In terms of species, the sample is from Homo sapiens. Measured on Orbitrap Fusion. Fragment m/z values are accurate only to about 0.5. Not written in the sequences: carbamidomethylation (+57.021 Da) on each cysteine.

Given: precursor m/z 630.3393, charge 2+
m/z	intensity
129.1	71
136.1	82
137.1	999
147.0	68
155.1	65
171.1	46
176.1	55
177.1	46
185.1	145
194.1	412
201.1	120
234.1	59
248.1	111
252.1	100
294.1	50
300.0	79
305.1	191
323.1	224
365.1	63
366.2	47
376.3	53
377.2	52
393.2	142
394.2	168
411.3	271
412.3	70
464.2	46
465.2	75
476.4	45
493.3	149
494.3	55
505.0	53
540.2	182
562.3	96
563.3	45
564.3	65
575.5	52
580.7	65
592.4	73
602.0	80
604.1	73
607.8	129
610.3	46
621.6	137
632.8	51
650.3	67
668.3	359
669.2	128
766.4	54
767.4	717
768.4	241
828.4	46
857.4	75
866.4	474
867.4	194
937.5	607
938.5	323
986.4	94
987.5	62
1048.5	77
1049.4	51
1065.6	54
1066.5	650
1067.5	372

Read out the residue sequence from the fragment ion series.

At charge 2+, a precursor m/z of 630.3393 gives a neutral mass of 1258.664 Da.

The y series goes from the C-terminus, and its starting value is water plus a proton (19.018):
y(n) 185.1: +166.1 = an unread stretch
y(n) 411.3: +226.2 = a gap, perhaps E + P, or L/I + L/I
y(n) 540.2: +128.9 = E
y(n) 668.3: +128.1 = K/Q
y(n) 767.4: +99.1 = V
y(n) 866.4: +99.0 = V
y(n) 937.5: +71.1 = A
y(n) 1066.5: +129.0 = E
Remaining mass between the last y ion and MH+: 193.2 = an unread stretch

Starting from a proton (1.007), the b series reads from the N-terminus:
b(n) 194.1: +193.1 = an unread stretch
b(n) 323.1: +129.0 = E
b(n) 394.2: +71.1 = A
b(n) 493.3: +99.1 = V
b(n) 592.4: +99.1 = V

Reading, N- to C-terminus: {193.1}EAVV(K/Q)E{226.2}{166.1} (unresolved stretches are given as masses).

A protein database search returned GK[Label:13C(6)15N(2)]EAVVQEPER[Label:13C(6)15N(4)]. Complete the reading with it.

GK[Label:13C(6)15N(2)] weighs 193.131, for the gap of 193.1.
PE weighs 226.095, for the gap of 226.2.
R[Label:13C(6)15N(4)] weighs 166.109, for the gap of 166.1.
The peptide's calculated mass is 1258.664 Da.

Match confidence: 0.99
What each peak is:
y1	185.1
y3	411.3
y4	540.2
y5	668.3
y6	767.4
y7	866.4
y8	937.5
y9	1066.5
y10^2	602.0
b2	194.1
b3	323.1
b4	394.2
b5	493.3
b6	592.4
y3-H2O	393.2
y5-H2O	650.3
y9-H2O	1048.5
b2-H2O	176.1
b3-H2O	305.1
b4-H2O	376.3
b5-NH3	476.4
parent-H2O^2	621.6
y3 13C	412.3
b5 13C	494.3
y5 13C	669.2
y6 13C	768.4
y7 13C	867.4
y8 13C	938.5
y9 13C	1067.5